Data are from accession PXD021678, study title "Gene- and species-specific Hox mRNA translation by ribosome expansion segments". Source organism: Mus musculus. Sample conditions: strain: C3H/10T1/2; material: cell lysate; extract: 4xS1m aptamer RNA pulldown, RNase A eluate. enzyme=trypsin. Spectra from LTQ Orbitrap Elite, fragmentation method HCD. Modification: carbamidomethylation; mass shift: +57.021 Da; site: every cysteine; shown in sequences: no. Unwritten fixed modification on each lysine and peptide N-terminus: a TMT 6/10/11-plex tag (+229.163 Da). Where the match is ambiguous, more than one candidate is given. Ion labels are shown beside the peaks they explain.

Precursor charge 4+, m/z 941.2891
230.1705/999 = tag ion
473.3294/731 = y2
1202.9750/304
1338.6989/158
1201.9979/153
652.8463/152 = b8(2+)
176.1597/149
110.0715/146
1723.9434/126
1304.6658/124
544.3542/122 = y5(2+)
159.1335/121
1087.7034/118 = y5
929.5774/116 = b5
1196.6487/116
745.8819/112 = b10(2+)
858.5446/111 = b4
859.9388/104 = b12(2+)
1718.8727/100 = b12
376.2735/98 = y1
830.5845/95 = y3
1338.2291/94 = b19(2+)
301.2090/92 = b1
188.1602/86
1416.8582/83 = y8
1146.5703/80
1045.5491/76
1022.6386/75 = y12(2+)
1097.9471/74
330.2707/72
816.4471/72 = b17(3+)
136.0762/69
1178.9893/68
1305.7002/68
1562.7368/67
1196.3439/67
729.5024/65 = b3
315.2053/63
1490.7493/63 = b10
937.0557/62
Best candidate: AAKEAMEDGEIDGNKVTLDWAKPK (confident)
Theoretical neutral mass: 3761.1048 Da
From protein: Nucleolin (Ncl, P09405)
Precursor neutral mass: 3761.127 Da
Stretches of unproven order: A2-K3, M6-D8, G9-E10, I11-D12, G13-V16, L18-D19, W20-A21